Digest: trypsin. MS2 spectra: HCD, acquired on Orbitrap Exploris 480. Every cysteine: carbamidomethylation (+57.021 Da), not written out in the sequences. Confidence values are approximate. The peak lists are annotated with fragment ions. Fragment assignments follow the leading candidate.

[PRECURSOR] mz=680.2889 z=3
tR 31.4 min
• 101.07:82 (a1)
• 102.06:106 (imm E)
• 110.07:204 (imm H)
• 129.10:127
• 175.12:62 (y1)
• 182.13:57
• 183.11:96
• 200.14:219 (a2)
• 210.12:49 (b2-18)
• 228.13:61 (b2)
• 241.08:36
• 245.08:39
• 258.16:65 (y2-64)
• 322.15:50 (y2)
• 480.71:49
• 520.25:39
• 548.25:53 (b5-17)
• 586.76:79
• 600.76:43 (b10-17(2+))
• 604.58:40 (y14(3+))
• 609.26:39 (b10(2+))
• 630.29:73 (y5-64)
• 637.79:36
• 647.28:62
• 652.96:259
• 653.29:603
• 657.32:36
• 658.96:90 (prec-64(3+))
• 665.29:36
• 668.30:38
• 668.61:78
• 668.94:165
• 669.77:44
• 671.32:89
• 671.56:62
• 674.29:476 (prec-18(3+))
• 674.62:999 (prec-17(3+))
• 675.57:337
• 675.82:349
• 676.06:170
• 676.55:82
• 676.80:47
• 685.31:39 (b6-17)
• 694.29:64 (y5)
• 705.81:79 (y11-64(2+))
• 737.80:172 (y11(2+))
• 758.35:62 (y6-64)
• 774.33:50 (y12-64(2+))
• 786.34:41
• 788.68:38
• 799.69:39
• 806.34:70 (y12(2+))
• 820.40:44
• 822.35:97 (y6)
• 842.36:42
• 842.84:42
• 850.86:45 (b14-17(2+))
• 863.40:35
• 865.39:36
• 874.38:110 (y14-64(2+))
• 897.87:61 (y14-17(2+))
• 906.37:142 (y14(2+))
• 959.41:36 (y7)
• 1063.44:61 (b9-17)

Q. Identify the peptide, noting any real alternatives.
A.
* QVEAHHFCAHQNEEM(ox)R (prob. 90%)